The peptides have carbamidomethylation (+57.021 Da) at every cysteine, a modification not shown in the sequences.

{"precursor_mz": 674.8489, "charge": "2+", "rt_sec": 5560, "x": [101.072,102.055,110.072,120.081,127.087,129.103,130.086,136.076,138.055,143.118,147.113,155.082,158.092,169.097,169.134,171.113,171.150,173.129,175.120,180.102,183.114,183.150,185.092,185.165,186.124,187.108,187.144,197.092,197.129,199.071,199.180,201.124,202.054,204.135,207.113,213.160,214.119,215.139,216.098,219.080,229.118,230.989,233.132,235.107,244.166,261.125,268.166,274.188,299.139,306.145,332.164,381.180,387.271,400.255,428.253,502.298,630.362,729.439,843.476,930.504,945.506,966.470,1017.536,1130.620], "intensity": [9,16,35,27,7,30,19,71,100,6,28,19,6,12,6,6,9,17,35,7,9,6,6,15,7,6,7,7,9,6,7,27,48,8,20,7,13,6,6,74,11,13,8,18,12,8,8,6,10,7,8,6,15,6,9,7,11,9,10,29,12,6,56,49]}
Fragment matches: {"101.072": "Imm-Q", "155.082": "b(2)-64", "158.092": "y(1)-17", "175.120": "y(1)", "219.080": "b(2)", "268.166": "b(3)-64", "274.188": "y(2)", "332.164": "b(3)", "387.271": "y(3)", "502.298": "y(4)", "630.362": "y(5)", "843.476": "y(7)", "930.504": "y(8)", "1017.536": "y(9)", "1130.620": "y(10)"}
Rank 1: AM[Oxidation]LSSNVQDLVR, probability 0.99
Modifications: oxidation on M2 | Elemental formula: C55H97N17O20S | Mass error: +1.2 ppm | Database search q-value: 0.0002

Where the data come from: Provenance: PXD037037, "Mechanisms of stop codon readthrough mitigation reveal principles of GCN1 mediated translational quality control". The study's record names Caenorhabditis elegans and Homo sapiens. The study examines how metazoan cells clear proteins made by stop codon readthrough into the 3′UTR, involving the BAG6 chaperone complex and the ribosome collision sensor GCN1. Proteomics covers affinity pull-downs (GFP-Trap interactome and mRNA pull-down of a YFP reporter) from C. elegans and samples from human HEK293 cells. Digestion was done with trypsin. The spectra come from Q Exactive HF, and fragmentation was by HCD.